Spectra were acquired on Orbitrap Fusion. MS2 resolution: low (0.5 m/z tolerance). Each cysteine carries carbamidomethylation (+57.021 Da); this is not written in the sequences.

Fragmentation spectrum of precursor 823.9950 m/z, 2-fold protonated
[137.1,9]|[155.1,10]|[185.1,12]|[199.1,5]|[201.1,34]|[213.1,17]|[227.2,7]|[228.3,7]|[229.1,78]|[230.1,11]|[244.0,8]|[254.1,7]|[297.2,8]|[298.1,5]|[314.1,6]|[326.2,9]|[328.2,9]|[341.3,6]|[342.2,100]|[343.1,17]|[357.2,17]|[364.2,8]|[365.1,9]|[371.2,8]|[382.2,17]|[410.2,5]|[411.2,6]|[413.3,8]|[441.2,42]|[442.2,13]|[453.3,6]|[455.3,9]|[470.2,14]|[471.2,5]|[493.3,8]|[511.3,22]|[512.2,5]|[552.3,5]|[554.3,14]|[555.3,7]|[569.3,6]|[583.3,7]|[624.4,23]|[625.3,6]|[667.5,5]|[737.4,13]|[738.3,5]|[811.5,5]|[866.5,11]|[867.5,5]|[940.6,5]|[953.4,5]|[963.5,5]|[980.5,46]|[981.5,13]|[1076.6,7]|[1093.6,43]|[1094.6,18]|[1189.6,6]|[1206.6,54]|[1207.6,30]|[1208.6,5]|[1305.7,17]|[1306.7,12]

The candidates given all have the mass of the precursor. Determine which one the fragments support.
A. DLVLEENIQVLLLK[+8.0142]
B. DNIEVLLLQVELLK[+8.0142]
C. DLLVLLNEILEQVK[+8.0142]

Choice C, DLLVLLNEILEQVK[+8.0142]. Matched b and y ions stand at 5 for A, 6 for B and 16 for C.

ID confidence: 99%
Annotation:
342.2 → b3
229.1 → b2
1206.6 → y10
980.5 → y8
1093.6 → y9
441.2 → b4
201.1 → a2
1207.6 → y10 iso1
624.4 → y5
511.3 → y4
1094.6 → y9 iso1
1305.7 → y11
382.2 → y3
554.3 → b5
442.2 → b4 iso1
737.4 → y6
981.5 → y8 iso1
1306.7 → y11 iso1
866.5 → y7
155.1 → y1
137.1 → y1-H2O
365.1 → y3-NH3
364.2 → y3-H2O
413.3 → a4
493.3 → y4-H2O
254.1 → y2
1076.6 → y9-NH3
555.3 → b5 iso1
625.3 → y5 iso1
314.1 → a3
1189.6 → y10-NH3
738.3 → y6 iso1
963.5 → y8-NH3
867.5 → y7 iso1
667.5 → b6
512.2 → y4 iso1